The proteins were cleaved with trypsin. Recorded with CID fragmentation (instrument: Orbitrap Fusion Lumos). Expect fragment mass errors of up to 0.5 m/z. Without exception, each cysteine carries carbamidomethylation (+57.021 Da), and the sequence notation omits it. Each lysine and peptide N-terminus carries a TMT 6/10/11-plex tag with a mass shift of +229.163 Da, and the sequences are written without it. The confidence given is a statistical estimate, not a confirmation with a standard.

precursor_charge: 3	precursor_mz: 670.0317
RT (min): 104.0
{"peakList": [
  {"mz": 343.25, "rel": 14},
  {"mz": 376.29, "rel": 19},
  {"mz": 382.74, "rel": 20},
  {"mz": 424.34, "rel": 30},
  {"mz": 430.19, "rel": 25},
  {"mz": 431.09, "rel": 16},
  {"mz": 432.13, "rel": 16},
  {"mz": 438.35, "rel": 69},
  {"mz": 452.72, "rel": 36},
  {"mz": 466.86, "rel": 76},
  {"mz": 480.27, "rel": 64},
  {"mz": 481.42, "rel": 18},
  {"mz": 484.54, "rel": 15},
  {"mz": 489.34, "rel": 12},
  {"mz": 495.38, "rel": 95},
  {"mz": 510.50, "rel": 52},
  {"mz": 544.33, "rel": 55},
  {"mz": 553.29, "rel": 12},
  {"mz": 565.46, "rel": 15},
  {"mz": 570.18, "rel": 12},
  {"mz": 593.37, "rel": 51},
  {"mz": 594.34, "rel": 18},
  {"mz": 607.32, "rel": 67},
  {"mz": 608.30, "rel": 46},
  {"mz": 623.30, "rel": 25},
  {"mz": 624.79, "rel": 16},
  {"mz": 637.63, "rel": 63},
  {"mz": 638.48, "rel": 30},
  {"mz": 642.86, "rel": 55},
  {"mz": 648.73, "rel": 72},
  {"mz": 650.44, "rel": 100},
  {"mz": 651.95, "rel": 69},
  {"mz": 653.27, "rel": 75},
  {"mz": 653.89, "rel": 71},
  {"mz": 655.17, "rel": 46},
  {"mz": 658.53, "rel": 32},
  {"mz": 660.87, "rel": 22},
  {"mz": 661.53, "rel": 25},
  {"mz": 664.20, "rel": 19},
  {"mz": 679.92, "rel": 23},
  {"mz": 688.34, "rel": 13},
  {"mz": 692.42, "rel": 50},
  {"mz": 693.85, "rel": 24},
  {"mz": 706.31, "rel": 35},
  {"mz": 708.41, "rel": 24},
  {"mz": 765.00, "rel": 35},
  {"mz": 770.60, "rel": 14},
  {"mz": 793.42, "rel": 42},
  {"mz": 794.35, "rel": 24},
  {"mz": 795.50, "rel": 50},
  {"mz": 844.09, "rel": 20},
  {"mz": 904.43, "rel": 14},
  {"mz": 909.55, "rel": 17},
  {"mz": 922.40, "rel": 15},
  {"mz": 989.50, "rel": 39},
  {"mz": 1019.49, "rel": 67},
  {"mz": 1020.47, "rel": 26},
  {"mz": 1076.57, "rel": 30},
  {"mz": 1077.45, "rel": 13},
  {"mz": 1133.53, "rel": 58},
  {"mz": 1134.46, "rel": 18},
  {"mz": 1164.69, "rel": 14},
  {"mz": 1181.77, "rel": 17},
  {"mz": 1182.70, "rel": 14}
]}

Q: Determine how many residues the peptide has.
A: Peptide length = 17 residues.

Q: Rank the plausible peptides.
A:
* IHLGPQGGPESVGEVFR [confident, 99%]

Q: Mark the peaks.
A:
343.25	b1
438.35	b6^2+
466.86	b7^2+
480.27	b2
481.42	b2 13C
495.38	b8^2+
510.50	y9^2+
565.46	a3
593.37	b3
594.34	b3 13C
607.32	y5
650.44	b4
651.95	b11^2+
664.20	prec-H2O^3+
679.92	y13^2+
688.34	y6-H2O
706.31	y6
708.41	y14^2+
765.00	y15^2+
793.42	y7
844.09	b15^2+
904.43	y8-H2O or a7
922.40	y8
989.50	b8
1019.49	y9
1020.47	y9 13C
1076.57	y10
1077.45	y10 13C
1133.53	y11
1134.46	y11 13C

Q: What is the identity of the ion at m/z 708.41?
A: The ion observed at m/z 708.41 is y14^2+. It represents the last 14 residues (GPQGGPESVGEVFR), charge 2+.